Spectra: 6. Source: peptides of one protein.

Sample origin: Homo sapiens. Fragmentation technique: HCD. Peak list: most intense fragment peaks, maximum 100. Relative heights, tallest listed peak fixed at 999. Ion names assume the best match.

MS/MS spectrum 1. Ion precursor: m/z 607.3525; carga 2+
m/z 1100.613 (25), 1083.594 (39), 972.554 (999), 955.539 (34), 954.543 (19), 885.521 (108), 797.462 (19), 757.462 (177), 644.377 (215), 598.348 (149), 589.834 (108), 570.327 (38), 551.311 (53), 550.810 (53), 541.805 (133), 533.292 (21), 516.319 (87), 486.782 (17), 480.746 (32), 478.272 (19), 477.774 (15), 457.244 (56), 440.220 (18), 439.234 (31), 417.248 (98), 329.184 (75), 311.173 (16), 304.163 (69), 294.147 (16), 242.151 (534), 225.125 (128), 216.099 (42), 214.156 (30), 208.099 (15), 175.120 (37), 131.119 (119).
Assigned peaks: {"y1": 175.12, "y2": 304.16, "y3": 417.25, "y4": 516.32, "y5": 644.38, "y6": 757.46, "y7": 885.52, "y8": 972.55, "y8^2": 486.78, "y9": 1100.61, "y9^2": 550.81, "b2": 242.15, "b3": 329.18, "b4": 457.24, "b5": 570.33, "b7": 797.46, "y8-H2O": 954.54, "y8-H2O^2": 477.77, "y8-NH3^2": 478.27, "y9-NH3": 1083.59, "y9-H2O^2": 541.81, "b2-NH3": 225.13, "b3-H2O": 311.17, "b4-H2O": 439.23, "b4-NH3": 440.22, "a2": 214.16, "precursor-H2O^2": 598.35, "int QS": 216.10, "y9^2 M+1": 551.31}
Shortlist: {"IQSQIQVIER": "99%"}

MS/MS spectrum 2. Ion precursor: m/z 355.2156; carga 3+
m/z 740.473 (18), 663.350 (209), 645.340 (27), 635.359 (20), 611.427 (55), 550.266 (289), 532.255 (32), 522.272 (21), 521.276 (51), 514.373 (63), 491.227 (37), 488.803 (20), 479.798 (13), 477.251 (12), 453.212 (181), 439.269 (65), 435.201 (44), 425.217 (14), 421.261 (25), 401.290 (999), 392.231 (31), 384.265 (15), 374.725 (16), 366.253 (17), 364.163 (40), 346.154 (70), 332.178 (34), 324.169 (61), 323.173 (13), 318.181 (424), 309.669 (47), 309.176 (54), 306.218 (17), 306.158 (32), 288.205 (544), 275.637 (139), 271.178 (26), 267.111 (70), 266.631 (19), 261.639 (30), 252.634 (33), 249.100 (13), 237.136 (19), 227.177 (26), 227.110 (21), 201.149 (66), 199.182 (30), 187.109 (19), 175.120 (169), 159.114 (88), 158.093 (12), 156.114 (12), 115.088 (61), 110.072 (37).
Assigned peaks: {"y1": 175.12, "y2": 288.21, "y3": 401.29, "y3^2": 201.15, "y4": 514.37, "y5": 611.43, "y5^2": 306.22, "y6": 740.47, "y7^2": 439.27, "y8^2": 488.80, "b2": 187.11, "b3": 324.17, "b4": 453.21, "b4^2": 227.11, "b5": 550.27, "b5^2": 275.64, "b6": 663.35, "b6^2": 332.18, "y1-NH3": 158.09, "y2-NH3": 271.18, "y3-NH3": 384.27, "y8-H2O^2": 479.80, "b3-H2O": 306.16, "b4-H2O": 435.20, "b5-H2O": 532.26, "b5-H2O^2": 266.63, "b6-H2O": 645.34, "b6-H2O^2": 323.17, "a2": 159.11, "a4": 425.22, "a5": 522.27, "a6": 635.36, "int LL-CO": 199.18, "int LL": 227.18, "int VH": 237.14, "int HE-H2O": 249.10, "int HE": 267.11, "int HEP-H2O": 346.15, "int HEP": 364.16, "int HEPL": 477.25, "imm H": 110.07}
Shortlist: {"SVHEPLLIR": "99%"}

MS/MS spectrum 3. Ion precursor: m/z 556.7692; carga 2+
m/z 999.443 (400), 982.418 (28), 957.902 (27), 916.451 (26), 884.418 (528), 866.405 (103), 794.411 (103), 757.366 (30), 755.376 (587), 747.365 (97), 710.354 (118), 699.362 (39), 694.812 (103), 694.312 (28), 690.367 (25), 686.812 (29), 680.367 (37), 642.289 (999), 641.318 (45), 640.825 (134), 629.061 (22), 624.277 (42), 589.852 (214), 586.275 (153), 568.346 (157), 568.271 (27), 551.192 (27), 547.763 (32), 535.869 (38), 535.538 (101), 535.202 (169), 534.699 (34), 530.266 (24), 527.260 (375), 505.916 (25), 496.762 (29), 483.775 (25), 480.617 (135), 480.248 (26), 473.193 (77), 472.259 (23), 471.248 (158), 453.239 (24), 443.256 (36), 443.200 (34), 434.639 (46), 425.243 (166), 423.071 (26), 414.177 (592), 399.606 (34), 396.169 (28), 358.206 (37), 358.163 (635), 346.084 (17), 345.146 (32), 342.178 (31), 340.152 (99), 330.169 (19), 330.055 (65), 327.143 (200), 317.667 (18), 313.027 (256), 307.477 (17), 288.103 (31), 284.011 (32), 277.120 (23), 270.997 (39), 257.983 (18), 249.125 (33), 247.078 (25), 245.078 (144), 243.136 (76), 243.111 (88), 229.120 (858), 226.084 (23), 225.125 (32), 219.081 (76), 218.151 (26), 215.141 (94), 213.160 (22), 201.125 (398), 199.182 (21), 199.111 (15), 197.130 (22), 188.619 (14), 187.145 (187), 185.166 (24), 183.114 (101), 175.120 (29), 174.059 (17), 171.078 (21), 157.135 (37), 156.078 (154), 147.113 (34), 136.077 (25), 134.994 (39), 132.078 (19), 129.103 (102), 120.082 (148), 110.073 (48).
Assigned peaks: {"y1": 156.08, "y3": 327.14, "y4": 414.18, "y5": 527.26, "y6": 642.29, "y7": 755.38, "y8": 884.42, "y9": 999.44, "b2": 229.12, "b3": 358.16, "b4": 471.25, "b5": 586.28, "b6": 699.36, "y4-H2O": 396.17, "y6-H2O": 624.28, "y8-H2O": 866.41, "y9-NH3": 982.42, "b3-H2O": 340.15, "b4-H2O": 453.24, "a2": 201.13, "a3": 330.17, "a4": 443.26, "precursor-H2O^2": 547.76, "int EL-CO": 215.14, "int EL-H2O": 225.13, "int EL": 243.14, "int DE": 245.08, "int DELD": 473.19, "imm H": 110.07}
Shortlist: {"LDELDLSGNH": "99%"}

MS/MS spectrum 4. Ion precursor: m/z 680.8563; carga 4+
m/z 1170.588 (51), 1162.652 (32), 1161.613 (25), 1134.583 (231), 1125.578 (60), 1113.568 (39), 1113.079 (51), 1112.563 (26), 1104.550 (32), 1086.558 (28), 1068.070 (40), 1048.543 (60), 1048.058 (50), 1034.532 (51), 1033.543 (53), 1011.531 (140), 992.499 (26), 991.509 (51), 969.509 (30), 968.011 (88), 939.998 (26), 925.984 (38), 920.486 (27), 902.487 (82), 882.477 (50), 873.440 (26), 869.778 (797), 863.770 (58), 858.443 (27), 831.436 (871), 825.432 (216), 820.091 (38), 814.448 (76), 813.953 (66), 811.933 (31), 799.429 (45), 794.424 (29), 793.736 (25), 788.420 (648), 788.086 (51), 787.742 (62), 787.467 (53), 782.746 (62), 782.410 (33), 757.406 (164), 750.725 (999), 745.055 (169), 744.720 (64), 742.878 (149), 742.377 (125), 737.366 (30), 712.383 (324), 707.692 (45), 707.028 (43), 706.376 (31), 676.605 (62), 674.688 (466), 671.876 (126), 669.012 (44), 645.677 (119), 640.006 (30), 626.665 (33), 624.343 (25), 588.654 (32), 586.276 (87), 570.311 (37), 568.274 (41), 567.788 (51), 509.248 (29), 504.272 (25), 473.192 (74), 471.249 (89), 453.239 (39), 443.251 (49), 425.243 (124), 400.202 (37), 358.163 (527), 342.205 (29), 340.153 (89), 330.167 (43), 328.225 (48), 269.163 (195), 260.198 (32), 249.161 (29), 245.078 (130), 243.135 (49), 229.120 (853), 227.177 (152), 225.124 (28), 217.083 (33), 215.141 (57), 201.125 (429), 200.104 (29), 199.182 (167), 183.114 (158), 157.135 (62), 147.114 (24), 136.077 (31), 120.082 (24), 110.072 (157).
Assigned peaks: {"y2": 269.16, "y3": 400.20, "y5": 570.31, "y14^2": 757.41, "y15^2": 813.95, "y16^2": 882.48, "y16^3": 588.65, "y17^3": 626.67, "y18^2": 968.01, "y18^3": 645.68, "y19^2": 1011.53, "y19^3": 674.69, "y20^2": 1068.07, "y20^3": 712.38, "y21^2": 1125.58, "y21^3": 750.73, "y22^3": 788.42, "y23^3": 831.44, "y24^3": 869.78, "b2": 229.12, "b3": 358.16, "b4": 471.25, "b5": 586.28, "b24^3": 863.77, "b3-H2O": 340.15, "b4-H2O": 453.24, "a2": 201.13, "a3": 330.17, "a4": 443.25, "precursor-NH3^4": 676.61, "int EL-CO": 215.14, "int DE-CO": 217.08, "int EL-H2O": 225.12, "int EL": 243.14, "int DE": 245.08, "int LDL": 342.21, "int DELD": 473.19, "imm H": 110.07, "imm F": 120.08, "y15^2 M+1": 814.45}
Shortlist: {"LDELDLSGNHLSAIRPGSFQGLMHL": "99%"}

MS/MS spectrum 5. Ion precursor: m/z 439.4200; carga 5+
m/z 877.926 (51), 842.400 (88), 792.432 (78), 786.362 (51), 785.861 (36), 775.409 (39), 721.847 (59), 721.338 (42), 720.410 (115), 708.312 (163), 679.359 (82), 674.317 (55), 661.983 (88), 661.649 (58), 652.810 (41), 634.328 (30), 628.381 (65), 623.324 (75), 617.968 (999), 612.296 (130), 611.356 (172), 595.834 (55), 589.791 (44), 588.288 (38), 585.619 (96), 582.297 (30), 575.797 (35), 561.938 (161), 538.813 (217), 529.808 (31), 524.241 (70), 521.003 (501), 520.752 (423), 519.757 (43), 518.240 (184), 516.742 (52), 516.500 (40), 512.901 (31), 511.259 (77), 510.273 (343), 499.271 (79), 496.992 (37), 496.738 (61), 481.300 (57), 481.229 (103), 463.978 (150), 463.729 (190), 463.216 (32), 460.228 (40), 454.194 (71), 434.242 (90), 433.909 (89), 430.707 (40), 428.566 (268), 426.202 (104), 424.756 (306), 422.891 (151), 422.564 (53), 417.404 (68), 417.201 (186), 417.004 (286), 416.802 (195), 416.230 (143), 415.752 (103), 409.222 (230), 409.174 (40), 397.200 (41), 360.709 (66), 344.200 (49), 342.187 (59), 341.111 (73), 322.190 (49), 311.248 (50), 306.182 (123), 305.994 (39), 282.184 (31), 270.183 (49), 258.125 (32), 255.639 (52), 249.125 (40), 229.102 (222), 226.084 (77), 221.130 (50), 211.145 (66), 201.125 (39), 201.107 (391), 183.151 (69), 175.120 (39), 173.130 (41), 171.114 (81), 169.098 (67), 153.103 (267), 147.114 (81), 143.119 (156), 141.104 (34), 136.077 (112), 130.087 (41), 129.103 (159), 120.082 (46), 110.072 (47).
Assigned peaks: {"y1": 147.11, "y4": 511.26, "y5": 674.32, "y7^2": 463.22, "y8^2": 519.76, "y9^2": 588.29, "y10^2": 652.81, "y11^2": 721.34, "y11^3": 481.23, "y12^2": 785.86, "y12^3": 524.24, "y13^2": 842.40, "y13^3": 561.94, "y14^2": 877.93, "y14^3": 585.62, "y15^3": 617.97, "y16^3": 661.65, "y17^5": 416.80, "b2": 211.15, "b3": 342.19, "b5": 510.27, "y1-H2O": 129.10, "y1-NH3": 130.09, "a2": 183.15, "int PAI": 282.18, "imm H": 110.07, "imm Y": 136.08, "y17^5 M+1": 417.00, "y17^5 M+2": 417.20, "y17^5 M+3": 417.40, "y16^3 M+1": 661.98, "y12^2 M+1": 786.36}
Shortlist: {"LPMPAIEHEHLNHYNSYK": "99%"}

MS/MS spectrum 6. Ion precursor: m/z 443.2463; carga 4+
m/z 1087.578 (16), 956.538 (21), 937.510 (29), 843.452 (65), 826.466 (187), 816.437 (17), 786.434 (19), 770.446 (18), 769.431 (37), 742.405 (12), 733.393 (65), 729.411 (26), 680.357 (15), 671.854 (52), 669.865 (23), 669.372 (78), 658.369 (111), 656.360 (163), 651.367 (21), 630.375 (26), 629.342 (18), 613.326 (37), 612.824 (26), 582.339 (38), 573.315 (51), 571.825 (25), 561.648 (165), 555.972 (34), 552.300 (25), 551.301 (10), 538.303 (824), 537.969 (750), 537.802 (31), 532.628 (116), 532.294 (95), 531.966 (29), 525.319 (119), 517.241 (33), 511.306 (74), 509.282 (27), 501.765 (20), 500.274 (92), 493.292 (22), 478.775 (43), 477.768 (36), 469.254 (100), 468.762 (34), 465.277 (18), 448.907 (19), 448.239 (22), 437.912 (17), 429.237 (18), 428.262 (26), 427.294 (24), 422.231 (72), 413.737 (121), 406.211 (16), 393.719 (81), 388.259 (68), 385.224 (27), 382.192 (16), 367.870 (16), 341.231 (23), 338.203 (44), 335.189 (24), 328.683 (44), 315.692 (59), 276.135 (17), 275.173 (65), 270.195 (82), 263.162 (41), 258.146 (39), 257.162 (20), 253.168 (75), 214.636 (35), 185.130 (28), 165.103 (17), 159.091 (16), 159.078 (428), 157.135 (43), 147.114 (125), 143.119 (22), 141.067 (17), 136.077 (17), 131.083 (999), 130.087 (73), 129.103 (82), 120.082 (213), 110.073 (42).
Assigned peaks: {"y1": 147.11, "y2": 275.17, "y3": 388.26, "y5": 656.36, "y5^2": 328.68, "y6^2": 385.22, "y7": 826.47, "y7^2": 413.74, "y8^2": 477.77, "y9^2": 551.30, "y9^3": 367.87, "y12^2": 671.85, "y12^3": 448.24, "y13^3": 500.27, "y14^3": 537.97, "y15^3": 561.65, "b2": 159.08, "b4": 428.26, "b4^2": 214.64, "b5": 525.32, "b5^2": 263.16, "b6": 582.34, "b7": 669.37, "b7^2": 335.19, "b8": 816.44, "y1-H2O": 129.10, "y1-NH3": 130.09, "y2-H2O": 257.16, "y2-NH3": 258.15, "y8-NH3^2": 469.25, "b2-H2O": 141.07, "b7-H2O": 651.37, "a2": 131.08, "int AI-CO": 157.14, "int AI": 185.13, "int IR": 270.20, "int FQ": 276.14, "int AIR": 341.23, "int LMH": 382.19, "int PGSFQ": 517.24, "imm H": 110.07, "imm F": 120.08, "y14^3 M+1": 538.30}
Shortlist: {"SAIRPGSFQGLMHLQK": "99%"}

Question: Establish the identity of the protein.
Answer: Leucine-rich repeat-containing protein 4C (LRRC4C, Q9HCJ2).

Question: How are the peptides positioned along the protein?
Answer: LDELDLSGNH (221-230), LDELDLSGNHLSAIRPGSFQGLMHL (221-245), SAIRPGSFQGLMHLQK (232-247), IQSQIQVIER (251-260), LPMPAIEHEHLNHYNSYK (585-602), SVHEPLLIR (620-628).

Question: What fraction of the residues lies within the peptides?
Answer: 64 of 640 residues (10%).